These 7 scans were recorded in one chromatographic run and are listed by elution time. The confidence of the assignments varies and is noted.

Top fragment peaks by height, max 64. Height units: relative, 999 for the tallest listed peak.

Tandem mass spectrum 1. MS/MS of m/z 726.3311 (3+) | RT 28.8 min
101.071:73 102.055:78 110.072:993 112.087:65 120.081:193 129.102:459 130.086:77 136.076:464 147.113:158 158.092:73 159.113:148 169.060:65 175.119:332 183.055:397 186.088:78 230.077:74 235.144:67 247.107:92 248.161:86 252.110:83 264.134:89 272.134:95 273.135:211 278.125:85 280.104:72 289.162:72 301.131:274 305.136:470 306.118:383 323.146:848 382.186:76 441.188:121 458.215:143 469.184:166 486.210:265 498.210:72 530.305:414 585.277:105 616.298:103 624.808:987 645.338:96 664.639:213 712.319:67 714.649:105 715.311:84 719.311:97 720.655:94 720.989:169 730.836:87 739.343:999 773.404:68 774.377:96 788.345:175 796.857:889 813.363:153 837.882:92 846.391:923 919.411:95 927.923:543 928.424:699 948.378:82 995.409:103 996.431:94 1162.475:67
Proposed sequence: ANHYVN[Deamidated]GGDFGNREDQINR (prob. 0.99)
Theoretical neutral mass: 2175.9682 Da
Peaks accounted for:
101.071,imm. Q
102.055,imm. E
110.072,imm. H
112.087,imm. R-NH3
120.081,imm. F
136.076,imm. Y
158.092,a2
169.060,b2-NH3
175.119,y1
186.088,b2
230.077,int(N[Deamidated]GG)
252.110,int(NH)
272.134,y2-NH3
273.135,int(HY-CO)
289.162,y2
301.131,int(HY)
305.136,b3-H2O
306.118,b3-NH3
323.146,b3
458.215,a4
469.184,b4-NH3
486.210,b4
530.305,y4
585.277,b5
616.298,y10-NH3^2+
624.808,y10^2+
645.338,y5
664.639,y17^3+
720.655,prec-NH3^3+
720.989,prec-NH3^3+ isotope
730.836,y13-NH3^2+
739.343,y13^2+
774.377,y6
788.345,y14-NH3^2+
796.857,y14^2+
837.882,y15-NH3^2+
846.391,y15^2+
919.411,y16-NH3^2+
927.923,y16^2+
928.424,y16^2+ isotope

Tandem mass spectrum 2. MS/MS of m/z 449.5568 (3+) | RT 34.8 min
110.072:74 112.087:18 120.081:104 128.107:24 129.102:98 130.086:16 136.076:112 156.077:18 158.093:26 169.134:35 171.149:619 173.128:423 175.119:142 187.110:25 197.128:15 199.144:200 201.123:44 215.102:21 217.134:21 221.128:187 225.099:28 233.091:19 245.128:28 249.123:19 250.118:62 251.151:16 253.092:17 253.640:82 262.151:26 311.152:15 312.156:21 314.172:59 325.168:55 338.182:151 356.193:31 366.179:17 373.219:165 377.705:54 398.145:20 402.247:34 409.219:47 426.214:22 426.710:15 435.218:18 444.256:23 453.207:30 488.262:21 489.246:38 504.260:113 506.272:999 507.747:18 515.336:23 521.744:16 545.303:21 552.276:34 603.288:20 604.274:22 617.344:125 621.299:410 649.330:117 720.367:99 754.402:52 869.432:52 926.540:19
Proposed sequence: SLNYN[Deamidated]HLMPTR (prob. 0.99)
Theoretical neutral mass: 1345.6449 Da
Peaks accounted for:
110.072,imm. H
112.087,imm. R-NH3
136.076,imm. Y
158.093,y1-NH3
173.128,a2
175.119,y1
187.110,y3^2+
201.123,b2
356.193,y3-NH3
366.179,int(N[Deamidated]HL)
373.219,y3
377.705,y6^2+
426.214,y7-H2O^2+
435.218,y7^2+
504.260,y4
507.747,y8-H2O^2+
617.344,y5
754.402,y6
869.432,y7

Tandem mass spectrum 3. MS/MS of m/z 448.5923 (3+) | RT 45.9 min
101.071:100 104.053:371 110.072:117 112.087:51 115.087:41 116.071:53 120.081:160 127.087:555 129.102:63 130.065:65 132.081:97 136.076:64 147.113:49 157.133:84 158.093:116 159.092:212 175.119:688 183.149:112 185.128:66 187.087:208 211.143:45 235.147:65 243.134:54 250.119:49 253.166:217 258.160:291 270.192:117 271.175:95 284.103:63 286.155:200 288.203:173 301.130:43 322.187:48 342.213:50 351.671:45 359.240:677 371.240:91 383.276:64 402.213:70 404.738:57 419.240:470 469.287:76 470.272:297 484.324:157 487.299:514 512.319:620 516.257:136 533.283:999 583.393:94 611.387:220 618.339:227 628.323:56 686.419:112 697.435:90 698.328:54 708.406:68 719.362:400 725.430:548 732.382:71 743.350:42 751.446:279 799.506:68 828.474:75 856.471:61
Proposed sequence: LRLEVNMQALR selected as M+1 (prob. 0.99)
Theoretical neutral mass: 1341.7551 Da
Peaks accounted for:
101.071,imm. Q
104.053,imm. M
112.087,imm. R-NH3
127.087,b2-NH3^2+
157.133,int(AL-CO)
158.093,y1-NH3
175.119,y1
185.128,int(AL)
243.134,int(LE)
253.166,b2-NH3
270.192,b2
271.175,y2-NH3
288.203,y2
342.213,y3-NH3
359.240,y3
383.276,b3
469.287,y4-H2O
470.272,y4-NH3
484.324,a4
487.299,y4
512.319,b4
583.393,a5
611.387,b5
618.339,y5
697.435,a6
708.406,b6-NH3
725.430,b6
732.382,y6
828.474,a7
856.471,b7

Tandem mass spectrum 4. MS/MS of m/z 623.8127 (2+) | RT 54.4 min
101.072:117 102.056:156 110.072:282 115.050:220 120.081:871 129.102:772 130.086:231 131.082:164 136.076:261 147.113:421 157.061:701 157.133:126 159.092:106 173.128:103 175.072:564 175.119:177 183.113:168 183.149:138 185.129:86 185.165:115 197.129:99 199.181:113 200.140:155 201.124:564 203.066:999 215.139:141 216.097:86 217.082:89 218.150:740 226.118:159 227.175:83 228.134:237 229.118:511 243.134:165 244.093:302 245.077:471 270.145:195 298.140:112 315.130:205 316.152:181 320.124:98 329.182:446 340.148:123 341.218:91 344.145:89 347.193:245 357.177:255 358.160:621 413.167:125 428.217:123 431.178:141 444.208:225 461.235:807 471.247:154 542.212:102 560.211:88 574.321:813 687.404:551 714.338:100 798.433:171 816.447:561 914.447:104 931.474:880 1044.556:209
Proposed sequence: SDLDELLNEAK (prob. 0.99)
Theoretical neutral mass: 1245.6089 Da
Peaks accounted for:
102.056,imm. E
129.102,y1-H2O
130.086,y1-NH3
147.113,y1
175.072,a2
199.181,int(LL-CO)
200.140,y2-H2O
201.124,y2-NH3
203.066,b2
215.139,int(EL-CO)
216.097,int(NE-CO)
217.082,int(DE-CO)
218.150,y2
227.175,int(LL)
228.134,int(LN)
229.118,int(DL)
243.134,int(EL)
244.093,int(NE)
245.077,int(DE)
298.140,b3-H2O
315.130,int(NEA)
316.152,b3
329.182,y3-H2O
340.148,int(LDE-H2O)
341.218,int(LLN)
344.145,int(DLD)
347.193,y3
357.177,int(LNE)
358.160,int(LDE)
413.167,b4-H2O
428.217,int(LNEA)
431.178,b4
444.208,y4-NH3
461.235,y4
471.247,int(LDEL)
542.212,b5-H2O
574.321,y5
687.404,y6
798.433,y7-H2O
816.447,y7
914.447,y8-NH3
931.474,y8
1044.556,y9

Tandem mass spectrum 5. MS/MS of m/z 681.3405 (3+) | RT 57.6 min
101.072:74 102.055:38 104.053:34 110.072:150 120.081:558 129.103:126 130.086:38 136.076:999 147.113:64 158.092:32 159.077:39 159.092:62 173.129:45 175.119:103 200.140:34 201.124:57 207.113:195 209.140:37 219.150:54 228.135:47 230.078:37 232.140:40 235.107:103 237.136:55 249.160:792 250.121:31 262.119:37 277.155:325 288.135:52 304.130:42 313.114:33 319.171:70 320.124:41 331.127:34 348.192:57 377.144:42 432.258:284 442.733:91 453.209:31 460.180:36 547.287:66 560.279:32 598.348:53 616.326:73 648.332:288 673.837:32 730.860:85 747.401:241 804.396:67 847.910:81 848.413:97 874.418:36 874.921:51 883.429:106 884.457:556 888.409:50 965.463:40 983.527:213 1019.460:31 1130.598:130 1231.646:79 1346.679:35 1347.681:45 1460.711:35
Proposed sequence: IYASFNDTFVHVTDLSGR (prob. 0.99)
Theoretical neutral mass: 2040.9905 Da
Peaks accounted for:
110.072,imm. H
120.081,imm. F
136.076,imm. Y
158.092,y1-NH3
159.077,int(AS)
173.129,int(VT-CO)
175.119,y1
201.124,int(VT)
207.113,int(YA-CO)
209.140,int(VH-CO)
230.078,int(ND)
232.140,y2
235.107,int(YA)
237.136,int(VH)
249.160,a2
262.119,int(FN)
277.155,b2
313.114,int(NDT-H2O)
319.171,y3
331.127,int(NDT)
348.192,b3
377.144,int(FND)
432.258,y4
442.733,y8^2+
453.209,int(HVTD)
547.287,y5
616.326,y11^2+
648.332,y6
673.837,y12^2+
730.860,y13^2+
747.401,y7
804.396,y14^2+
847.910,y15^2+
848.413,y15^2+ isotope
874.418,y16-H2O^2+
874.921,y16-NH3^2+
883.429,y16^2+
884.457,y8
983.527,y9
1130.598,y10
1231.646,y11
1346.679,y12
1347.681,y12 isotope
1460.711,y13

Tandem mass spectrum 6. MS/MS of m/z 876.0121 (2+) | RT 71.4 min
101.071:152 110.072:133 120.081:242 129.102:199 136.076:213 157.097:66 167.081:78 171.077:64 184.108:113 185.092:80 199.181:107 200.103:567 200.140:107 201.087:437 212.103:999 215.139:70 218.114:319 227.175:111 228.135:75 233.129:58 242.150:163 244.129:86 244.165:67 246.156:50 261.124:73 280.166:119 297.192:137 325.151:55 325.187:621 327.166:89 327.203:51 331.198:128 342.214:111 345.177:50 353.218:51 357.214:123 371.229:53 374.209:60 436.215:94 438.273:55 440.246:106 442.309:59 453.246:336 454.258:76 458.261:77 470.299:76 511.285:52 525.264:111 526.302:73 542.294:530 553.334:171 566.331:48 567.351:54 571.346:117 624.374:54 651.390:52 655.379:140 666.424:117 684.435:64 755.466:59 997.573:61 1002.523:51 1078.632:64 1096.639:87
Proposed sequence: LLSGVTIAQGGVLPNIQA (prob. 0.99)
Theoretical neutral mass: 1749.9989 Da
Peaks accounted for:
101.071,imm. Q
199.181,a2
200.103,y2-H2O
201.087,y2-NH3
218.114,y2
227.175,b2
244.129,int(SGV)
325.187,int(LPN)
327.203,int(GGVL)
331.198,y3
345.177,int(SGVT)
353.218,b4-H2O
357.214,int(LSGV)
371.229,b4
438.273,int(LPNI)
453.246,int(PNIQ)
470.299,b5
525.264,y5-NH3
542.294,y5
553.334,b6-H2O
571.346,b6
655.379,y6
666.424,b7-H2O
684.435,b7
755.466,b8
997.573,b11
1078.632,b12-H2O
1096.639,b12

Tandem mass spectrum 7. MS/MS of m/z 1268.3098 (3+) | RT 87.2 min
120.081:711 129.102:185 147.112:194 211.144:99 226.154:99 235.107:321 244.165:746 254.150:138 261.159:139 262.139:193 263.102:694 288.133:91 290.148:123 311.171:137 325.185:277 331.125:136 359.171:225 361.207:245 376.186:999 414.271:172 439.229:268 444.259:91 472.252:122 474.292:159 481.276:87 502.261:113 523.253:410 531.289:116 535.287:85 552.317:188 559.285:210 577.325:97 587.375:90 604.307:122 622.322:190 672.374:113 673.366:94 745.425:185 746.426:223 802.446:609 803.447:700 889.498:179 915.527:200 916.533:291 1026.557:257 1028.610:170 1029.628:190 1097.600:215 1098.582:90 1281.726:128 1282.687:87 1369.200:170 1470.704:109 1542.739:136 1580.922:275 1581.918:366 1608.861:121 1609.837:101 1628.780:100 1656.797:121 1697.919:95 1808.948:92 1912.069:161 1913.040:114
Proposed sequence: AAFSLGGLGSGFANN[Deamidated]EEELQSLAQQALAHSSQLIVDK selected as M+1 (prob. 0.30) or AAFSLGGLGSGFAN[Deamidated]NEEELQSLAQQALAHSSQLIVDK selected as M+1 (prob. 0.25) or AAFSLGGLGSGFANNEEELQSLAQQALAHSSQLIVDK selected as M+2 (prob. 0.20) or AAFSLGGLGSGFANNEEELQ[Deamidated]SLAQQALAHSSQLIVDK selected as M+1 (prob. 0.05)
Peaks accounted for, taking the likeliest candidate:
120.081,imm. F
129.102,y1-H2O
147.112,y1
262.139,y2
290.148,b3
359.171,b4-H2O
361.207,y3
472.252,b5-H2O
474.292,y4
587.375,y5
604.307,b7
889.498,y8
1026.557,y9
1097.600,y10
1281.726,y12
1369.200,y25^2+
1608.861,y15
1656.797,y32^2+

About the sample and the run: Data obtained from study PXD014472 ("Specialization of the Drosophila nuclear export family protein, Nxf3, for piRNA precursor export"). The sample is from Drosophila melanogaster. Conditions of this sample: strain: w1118; material: ovary; genotype: wild type (control); time: 3-5 days old; treatment: Nxf3 immunoprecipitation; extract: anti-Nxf3 immunoprecipitate, on-bead trypsin digest. The peptides result from digestion with trypsin. Which instrument and fragmentation? Q Exactive HF and HCD.